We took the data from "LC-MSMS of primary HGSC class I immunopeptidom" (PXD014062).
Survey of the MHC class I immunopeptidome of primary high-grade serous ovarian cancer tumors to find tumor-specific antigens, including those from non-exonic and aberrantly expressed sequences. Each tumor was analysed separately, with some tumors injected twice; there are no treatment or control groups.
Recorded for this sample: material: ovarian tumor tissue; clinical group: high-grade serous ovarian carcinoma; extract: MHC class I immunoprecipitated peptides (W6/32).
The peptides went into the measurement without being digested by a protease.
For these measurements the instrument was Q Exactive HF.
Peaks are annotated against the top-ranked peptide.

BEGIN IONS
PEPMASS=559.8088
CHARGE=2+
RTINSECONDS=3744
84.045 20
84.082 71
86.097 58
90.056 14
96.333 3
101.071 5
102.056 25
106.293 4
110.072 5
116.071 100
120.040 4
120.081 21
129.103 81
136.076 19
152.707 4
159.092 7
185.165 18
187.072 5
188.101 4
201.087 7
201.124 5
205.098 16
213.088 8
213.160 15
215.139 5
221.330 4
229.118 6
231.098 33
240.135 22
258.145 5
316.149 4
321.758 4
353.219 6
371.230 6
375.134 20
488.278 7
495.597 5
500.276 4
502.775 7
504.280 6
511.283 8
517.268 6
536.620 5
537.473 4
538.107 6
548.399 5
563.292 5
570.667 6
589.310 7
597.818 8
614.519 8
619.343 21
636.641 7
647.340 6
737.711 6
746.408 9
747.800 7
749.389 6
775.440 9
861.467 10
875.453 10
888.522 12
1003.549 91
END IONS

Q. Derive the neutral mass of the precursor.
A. It comes to 1117.603 Da, via (m/z − 1.00728) × 2.

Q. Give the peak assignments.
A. 84.05: immonium E-H2O, 84.08: immonium K-NH3, 86.10: immonium L/I, 102.06: immonium E, 116.07: y1, 120.08: immonium F, 201.12: int(LD-CO), 213.09: y2-H2O, 229.12: int(LD), 231.10: y2, 240.14: b2-H2O, 258.15: b2, 353.22: b3-H2O, 371.23: b3, 500.28: b4, 504.28: int(KFLD), 619.34: y5, 775.44: b6, 861.47: y7, 888.52: b7, 1003.55: b8

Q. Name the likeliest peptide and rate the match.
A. KEIEKFLDP (prob. 99%)

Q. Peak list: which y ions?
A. y1, y2, y5 and y7.